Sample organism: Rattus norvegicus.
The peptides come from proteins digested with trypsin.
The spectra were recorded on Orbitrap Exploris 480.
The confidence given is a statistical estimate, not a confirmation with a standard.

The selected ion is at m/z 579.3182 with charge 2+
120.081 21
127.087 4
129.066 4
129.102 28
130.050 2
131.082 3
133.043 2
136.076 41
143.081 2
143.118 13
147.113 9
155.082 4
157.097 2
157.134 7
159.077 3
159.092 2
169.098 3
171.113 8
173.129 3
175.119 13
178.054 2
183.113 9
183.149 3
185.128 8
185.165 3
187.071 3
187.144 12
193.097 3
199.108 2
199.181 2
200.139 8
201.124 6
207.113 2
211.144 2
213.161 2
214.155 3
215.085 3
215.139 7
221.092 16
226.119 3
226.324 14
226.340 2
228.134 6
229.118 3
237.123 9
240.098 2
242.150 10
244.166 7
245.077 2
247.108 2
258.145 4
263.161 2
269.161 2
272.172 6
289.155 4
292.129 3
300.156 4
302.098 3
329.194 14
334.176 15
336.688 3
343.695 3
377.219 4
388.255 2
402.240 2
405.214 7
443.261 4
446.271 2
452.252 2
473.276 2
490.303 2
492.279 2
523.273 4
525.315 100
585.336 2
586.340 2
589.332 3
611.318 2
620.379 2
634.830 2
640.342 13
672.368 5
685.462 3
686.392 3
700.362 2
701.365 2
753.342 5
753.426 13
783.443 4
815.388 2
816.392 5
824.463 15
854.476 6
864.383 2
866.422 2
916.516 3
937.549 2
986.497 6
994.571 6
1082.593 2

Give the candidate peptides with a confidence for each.
YGLALDPVPGR
Confidence: 99%
Not ruled out: none in contention

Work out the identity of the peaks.
m/z 127.087: internal PG-28
m/z 136.076: imm Y
m/z 143.118: internal GL-28
m/z 155.082: internal PG
m/z 157.134: internal LA-28
m/z 171.113: internal GL
m/z 175.119: y1
m/z 185.128: internal LA
m/z 193.097: a2
m/z 201.124: internal LD-28
m/z 221.092: b2
m/z 229.118: internal LD
m/z 242.150: internal GLA
m/z 263.161: y5^2+
m/z 300.156: internal ALD
m/z 329.194: y3
m/z 334.176: b3
m/z 377.219: y7^2+
m/z 405.214: b4
m/z 525.315: y5
m/z 640.342: y6
m/z 753.426: y7
m/z 824.463: y8
m/z 937.549: y9
m/z 994.571: y10